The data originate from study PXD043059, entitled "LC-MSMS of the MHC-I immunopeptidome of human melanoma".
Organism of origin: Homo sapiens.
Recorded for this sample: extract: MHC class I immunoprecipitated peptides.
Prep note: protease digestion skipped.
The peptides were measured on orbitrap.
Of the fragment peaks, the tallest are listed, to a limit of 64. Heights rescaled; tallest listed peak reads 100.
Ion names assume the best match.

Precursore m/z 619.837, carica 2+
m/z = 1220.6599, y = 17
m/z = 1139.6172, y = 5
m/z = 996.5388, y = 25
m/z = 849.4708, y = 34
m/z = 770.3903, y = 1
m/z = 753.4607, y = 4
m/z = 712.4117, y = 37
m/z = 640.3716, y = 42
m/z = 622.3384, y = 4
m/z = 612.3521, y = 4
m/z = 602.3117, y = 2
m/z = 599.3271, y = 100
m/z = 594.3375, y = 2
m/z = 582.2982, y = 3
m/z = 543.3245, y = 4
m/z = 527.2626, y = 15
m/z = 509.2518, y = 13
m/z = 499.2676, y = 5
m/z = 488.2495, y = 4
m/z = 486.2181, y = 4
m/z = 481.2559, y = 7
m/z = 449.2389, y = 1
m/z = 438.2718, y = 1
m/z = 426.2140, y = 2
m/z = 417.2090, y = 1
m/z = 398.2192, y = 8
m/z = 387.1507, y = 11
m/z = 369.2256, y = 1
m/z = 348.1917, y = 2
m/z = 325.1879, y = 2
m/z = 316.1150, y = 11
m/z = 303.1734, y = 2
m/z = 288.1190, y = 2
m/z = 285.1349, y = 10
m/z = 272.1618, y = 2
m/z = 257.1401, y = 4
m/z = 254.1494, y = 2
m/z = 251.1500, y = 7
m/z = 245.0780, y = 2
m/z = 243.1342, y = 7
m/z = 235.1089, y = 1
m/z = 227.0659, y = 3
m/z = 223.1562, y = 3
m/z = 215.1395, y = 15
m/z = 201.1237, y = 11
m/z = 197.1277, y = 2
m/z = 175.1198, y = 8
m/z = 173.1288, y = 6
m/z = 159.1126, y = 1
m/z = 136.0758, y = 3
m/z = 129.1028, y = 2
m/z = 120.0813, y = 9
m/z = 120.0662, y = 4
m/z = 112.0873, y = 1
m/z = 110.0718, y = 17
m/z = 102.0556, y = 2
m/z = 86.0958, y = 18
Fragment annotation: 86.0958 imm L/I; 102.0556 a1+; 110.0718 imm H; 112.0873 imm R-NH3; 120.0813 imm F; 175.1198 y1+; 215.1395 a2+; 223.1562 internal HL-CO; 243.1342 b2+; 251.1500 internal HL; 257.1401 internal FH-CO; 285.1349 internal FH; 398.2192 internal IFH; 499.2676 a4+; 509.2518 b4-H2O+; 527.2626 b4+; 582.2982 y5-NH3+; 599.3271 y5+; 622.3384 b5-H2O+; 712.4117 y6+; 849.4708 y7+; 996.5388 y8+
Match: EIFHLPQAQR
Probability: 0.99
Competing matches: none in contention
Mods: none
Molecular formula: C56H87N17O15
Theoretical neutral mass: 1237.6568 Da
Neutral mass: 1237.659 Da
Residues whose order the peaks leave open: E1-I2, P6-Q9